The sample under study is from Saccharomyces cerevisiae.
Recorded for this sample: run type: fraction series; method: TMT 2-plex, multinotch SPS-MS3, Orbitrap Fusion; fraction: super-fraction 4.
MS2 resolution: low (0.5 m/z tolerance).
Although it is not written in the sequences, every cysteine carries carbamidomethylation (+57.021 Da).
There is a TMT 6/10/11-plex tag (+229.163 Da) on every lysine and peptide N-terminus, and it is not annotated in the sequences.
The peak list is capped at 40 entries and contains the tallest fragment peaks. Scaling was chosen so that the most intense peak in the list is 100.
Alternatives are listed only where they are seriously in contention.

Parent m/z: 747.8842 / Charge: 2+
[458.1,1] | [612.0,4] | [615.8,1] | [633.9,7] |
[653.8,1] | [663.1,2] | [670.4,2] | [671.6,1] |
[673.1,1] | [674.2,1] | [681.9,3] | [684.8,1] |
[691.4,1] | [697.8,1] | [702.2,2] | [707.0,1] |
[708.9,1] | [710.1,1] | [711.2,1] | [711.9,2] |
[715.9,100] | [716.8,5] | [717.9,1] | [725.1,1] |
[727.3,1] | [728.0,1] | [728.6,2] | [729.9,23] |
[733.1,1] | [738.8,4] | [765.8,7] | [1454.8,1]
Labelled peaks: nothing assigned
Rank 1: not identified